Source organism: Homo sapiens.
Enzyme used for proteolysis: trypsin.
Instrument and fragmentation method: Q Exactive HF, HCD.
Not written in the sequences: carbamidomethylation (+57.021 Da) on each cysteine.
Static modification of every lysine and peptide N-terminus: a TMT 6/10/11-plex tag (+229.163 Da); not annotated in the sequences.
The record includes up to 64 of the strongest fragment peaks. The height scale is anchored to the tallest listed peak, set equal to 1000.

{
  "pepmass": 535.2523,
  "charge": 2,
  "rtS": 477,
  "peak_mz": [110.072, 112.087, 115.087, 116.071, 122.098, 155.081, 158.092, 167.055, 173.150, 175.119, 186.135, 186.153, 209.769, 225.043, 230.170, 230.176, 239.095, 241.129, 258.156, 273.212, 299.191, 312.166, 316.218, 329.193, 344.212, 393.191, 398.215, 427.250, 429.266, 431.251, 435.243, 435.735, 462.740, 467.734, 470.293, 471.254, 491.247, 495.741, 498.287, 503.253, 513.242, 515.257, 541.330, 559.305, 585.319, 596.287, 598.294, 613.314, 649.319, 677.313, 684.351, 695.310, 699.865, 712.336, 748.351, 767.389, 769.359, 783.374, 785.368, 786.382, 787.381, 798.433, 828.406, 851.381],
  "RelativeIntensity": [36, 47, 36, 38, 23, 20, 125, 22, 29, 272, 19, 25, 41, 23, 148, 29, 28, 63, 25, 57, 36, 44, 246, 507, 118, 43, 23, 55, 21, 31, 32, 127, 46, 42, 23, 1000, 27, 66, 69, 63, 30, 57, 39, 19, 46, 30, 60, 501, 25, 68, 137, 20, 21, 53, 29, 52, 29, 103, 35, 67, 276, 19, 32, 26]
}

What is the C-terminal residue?
Arginine [R].

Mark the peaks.
- 329.193: y_3-CH4SO
- 613.314: b_4-CH4SO
- 175.119: y_1
- 316.218: a_1
- 230.170: tag ion
- 684.351: b_5-CH4SO
- 158.092: y_1-NH3
- 344.212: b_1
- 498.287: b_3-CH4SO
- 677.313: b_4
- 503.253: precursor-CH4SO^2
- 515.257: y_5-CH4SO
- 427.250: b_2-CH4SO
- 112.087: Imm-R-NH3
- 393.191: y_3
- 748.351: b_5
- 491.247: b_2
- 649.319: a_4
- 258.156: y_2-CH4SO

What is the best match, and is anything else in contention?
NM(+15.99)ADAM(+15.99)R
Probability: 99%
Lower-ranked matches: none found

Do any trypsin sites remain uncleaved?
Count: 0.

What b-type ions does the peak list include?
b1, b2, b4 and b5.

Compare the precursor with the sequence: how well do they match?
Theoretical m/z = 535.2520, thus error = +0.5 ppm.